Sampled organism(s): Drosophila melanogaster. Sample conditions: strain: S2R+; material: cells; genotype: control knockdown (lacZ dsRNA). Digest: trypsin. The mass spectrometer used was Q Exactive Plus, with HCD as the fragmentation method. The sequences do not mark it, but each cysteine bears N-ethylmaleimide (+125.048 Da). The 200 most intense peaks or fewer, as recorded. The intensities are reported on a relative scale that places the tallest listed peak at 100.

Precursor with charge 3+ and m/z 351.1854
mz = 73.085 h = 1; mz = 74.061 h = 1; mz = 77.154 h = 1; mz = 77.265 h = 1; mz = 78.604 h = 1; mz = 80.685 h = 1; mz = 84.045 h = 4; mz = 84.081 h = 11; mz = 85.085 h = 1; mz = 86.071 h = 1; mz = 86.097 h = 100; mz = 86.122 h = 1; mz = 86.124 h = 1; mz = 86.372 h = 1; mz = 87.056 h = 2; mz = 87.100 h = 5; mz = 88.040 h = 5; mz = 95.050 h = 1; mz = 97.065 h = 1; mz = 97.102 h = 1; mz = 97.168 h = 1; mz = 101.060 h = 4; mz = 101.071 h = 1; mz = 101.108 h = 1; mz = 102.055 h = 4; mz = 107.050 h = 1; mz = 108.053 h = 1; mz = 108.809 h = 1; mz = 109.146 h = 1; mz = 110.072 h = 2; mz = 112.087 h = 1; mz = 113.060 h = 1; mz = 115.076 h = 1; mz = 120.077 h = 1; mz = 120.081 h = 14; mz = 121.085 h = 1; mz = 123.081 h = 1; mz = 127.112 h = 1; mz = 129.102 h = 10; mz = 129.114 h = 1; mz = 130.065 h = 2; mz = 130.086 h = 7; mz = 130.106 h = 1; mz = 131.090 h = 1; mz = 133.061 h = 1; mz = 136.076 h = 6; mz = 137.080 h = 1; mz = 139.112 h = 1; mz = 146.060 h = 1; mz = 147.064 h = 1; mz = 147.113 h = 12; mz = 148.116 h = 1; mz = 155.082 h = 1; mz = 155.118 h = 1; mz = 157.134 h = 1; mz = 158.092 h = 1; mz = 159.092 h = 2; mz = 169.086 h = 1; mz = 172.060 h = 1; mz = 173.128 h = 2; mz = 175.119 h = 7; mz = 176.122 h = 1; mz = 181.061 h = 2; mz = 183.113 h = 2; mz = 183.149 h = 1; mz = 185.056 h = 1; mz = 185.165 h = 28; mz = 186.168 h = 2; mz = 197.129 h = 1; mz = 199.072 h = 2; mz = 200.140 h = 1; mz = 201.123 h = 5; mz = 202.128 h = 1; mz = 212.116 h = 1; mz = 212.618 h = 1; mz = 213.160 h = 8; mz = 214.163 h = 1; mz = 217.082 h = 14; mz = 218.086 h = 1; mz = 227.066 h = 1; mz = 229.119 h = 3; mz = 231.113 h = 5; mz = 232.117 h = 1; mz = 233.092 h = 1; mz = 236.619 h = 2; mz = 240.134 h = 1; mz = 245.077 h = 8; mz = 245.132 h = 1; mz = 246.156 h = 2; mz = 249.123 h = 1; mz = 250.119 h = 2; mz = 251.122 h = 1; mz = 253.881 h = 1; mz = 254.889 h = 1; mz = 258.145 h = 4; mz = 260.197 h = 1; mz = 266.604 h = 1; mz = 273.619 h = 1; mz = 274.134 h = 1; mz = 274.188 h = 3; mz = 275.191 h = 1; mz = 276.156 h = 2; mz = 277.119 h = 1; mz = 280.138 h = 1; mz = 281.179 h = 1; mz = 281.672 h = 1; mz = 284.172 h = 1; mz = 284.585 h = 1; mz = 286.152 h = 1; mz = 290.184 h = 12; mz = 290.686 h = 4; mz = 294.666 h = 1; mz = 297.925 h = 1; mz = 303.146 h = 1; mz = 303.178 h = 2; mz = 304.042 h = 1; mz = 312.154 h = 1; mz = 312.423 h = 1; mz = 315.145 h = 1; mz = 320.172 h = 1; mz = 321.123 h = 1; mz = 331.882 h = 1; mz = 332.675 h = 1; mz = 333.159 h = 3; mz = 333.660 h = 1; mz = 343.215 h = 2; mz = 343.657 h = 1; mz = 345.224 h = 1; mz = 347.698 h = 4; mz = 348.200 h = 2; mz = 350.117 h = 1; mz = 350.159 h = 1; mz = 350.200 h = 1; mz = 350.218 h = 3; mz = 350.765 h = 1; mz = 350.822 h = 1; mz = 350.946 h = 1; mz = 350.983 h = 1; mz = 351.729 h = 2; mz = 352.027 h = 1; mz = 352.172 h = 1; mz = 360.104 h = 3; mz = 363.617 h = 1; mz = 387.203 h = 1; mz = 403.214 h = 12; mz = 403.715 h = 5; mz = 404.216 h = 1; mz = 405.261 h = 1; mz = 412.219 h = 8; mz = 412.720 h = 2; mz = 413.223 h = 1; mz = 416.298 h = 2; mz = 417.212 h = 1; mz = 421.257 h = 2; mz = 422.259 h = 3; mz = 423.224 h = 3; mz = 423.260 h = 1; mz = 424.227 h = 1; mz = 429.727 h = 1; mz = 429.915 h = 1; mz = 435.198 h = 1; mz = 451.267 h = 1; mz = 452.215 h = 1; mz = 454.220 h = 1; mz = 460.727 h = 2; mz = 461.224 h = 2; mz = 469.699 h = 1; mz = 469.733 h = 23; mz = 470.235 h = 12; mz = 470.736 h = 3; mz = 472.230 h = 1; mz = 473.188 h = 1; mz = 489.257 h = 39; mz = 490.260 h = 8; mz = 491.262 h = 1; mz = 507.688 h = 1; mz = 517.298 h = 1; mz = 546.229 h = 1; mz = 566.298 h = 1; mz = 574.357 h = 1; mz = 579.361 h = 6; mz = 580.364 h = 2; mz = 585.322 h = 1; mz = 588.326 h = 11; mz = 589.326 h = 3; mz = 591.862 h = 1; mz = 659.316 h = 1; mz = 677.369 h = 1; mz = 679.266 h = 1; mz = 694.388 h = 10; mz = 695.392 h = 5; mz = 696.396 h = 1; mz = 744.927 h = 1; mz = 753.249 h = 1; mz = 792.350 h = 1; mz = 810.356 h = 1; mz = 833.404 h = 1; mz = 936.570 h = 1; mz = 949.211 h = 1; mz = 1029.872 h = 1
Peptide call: LDEDYRLK
Match confidence: 99%
Alternative assignments: n/a
Mods: none | Chemical formula: C46H74N12O16 | Precursor error: -0.2 ppm | Matched intensity: 55% | Neutral mass: 1050.534 Da | Order not shown by the fragments: none
Marked peaks: y1 2+ = 74.061, imm E-H2O = 84.045, imm K-NH3 = 84.081, imm K-NH3 isotope = 85.085, imm L/I = 86.097, imm D = 88.040, imm K = 101.108, imm E = 102.055, imm R-NH3 = 112.087, y1-H2O = 129.102, imm R = 129.114, y1-NH3 = 130.086, y1-NH3 isotope = 131.090, imm Y = 136.076, imm Y isotope = 137.080, y1 = 147.113, y1 isotope = 148.116, y3-NH3 2+ = 200.140, a2 = 201.123, a2 isotope = 202.128, internal DE-CO = 217.082, internal DE-CO isotope = 218.086, internal DE-H2O = 227.066, b2 = 229.119, internal DE = 245.077, y2 = 260.197, y4-NH3 2+ = 281.672, y4 2+ = 290.184, y4 2+ isotope = 290.686, internal YR = 320.172, y5 2+ = 347.698, y5 2+ isotope = 348.200, internal DED = 360.104, y6-H2O 2+ = 403.214, y6-H2O 2+ isotope = 403.715, y6-H2O 2+ 2nd isotope = 404.216, y6 2+ = 412.219, y6 2+ isotope = 412.720, y6 2+ 2nd isotope = 413.223, y3 = 416.298, internal DYR = 435.198, y7-H2O 2+ = 460.727, y7-NH3 2+ = 461.224, y7 2+ = 469.733, y7 2+ isotope = 470.235, y7 2+ 2nd isotope = 470.736, b4 = 473.188, y4 = 579.361, y4 isotope = 580.364, y5-NH3 = 677.369, y5 = 694.388, y5 isotope = 695.392, y5 2nd isotope = 696.396, b6 = 792.350